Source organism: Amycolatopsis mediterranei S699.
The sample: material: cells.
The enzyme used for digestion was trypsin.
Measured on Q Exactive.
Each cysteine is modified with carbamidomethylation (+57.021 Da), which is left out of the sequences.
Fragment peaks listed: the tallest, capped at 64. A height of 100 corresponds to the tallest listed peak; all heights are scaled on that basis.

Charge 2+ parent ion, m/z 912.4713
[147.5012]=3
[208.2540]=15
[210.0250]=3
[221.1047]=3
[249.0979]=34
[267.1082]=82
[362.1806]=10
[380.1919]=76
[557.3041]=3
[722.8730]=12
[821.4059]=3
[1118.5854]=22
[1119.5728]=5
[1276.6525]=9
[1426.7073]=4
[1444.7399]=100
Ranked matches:
1. EHIPAGTPTVYTGPLDR (90%)
Modified residues: none
Precursor error: +3.7 ppm
Explained intensity: 92%
Protein: UDP-galactopyranose mutase (RAM_01135, A0A9R0NQG3)
Protein positions: 240-256
Organism: Amycolatopsis mediterranei
Neutral mass: 1822.928 Da
Stretches of unproven order: E1-H2, P4-A5, G6-T7, P8-V10, Y11-T12, G13-R17
Peak annotations: 557.3041 -> y5, 821.4059 -> y7, 1118.5854 -> y10, 1276.6525 -> y12, 1444.7399 -> y14, 722.8730 -> y14++, 267.1082 -> b2, 380.1919 -> b3, 249.0979 -> b2-H2O, 362.1806 -> b3-H2O